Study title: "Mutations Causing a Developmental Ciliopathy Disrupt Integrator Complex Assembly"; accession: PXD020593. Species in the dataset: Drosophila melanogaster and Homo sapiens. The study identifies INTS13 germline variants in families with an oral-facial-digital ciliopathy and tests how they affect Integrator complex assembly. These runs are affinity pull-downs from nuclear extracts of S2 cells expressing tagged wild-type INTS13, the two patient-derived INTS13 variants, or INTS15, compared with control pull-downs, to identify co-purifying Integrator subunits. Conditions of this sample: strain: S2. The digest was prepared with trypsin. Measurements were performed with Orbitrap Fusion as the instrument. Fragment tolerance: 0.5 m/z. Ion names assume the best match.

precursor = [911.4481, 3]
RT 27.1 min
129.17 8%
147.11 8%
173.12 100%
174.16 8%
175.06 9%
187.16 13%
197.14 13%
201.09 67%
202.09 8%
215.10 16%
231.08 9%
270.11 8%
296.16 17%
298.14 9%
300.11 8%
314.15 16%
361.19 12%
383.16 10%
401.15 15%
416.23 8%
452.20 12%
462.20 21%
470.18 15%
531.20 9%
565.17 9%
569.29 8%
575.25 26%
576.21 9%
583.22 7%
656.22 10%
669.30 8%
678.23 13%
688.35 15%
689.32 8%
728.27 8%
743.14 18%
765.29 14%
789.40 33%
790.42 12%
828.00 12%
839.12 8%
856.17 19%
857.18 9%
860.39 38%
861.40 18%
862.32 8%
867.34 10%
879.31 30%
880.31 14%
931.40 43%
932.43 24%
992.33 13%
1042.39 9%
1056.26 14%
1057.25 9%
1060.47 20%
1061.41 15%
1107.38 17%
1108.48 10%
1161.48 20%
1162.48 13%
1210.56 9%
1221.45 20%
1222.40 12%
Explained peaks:
* 147.11 = y1
* 361.19 = y3
* 462.20 = y4
* 575.25 = y5
* 688.35 = y6
* 789.40 = y7
* 860.39 = y8
* 931.40 = y9
* 1060.47 = y10
* 1161.48 = y11
* 1210.56 = y22++
* 201.09 = b2
* 314.15 = b3
* 401.15 = b4
* 1056.26 = b9
* 678.23 = b12++
* 296.16 = b3-H2O
* 383.16 = b4-H2O
* 669.30 = b12-H2O++
* 173.12 = a2
* 576.21 = y5 isotope
* 861.40 = y8 isotope
* 932.43 = y9 isotope
* 1057.25 = b9 isotope
* 1061.41 = y10 isotope
* 1162.48 = y11 isotope
Candidate peptides:
1. SILSDDC[Carbamidomethyl]HQPTTSETEAATILTTIK (confident)
PTMs: carbamidomethylation on C7
Monoisotopic mass: 2731.3222 Da
Error: +0.1 ppm
Share of listed intensity explained: 58%
Bond coverage: 15 of 24
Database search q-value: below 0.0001
Precursor neutral mass: 2731.322 Da
Order not shown by the fragments: S1-I2, D5-Q9, P10-T12, S13-E14, T23-I24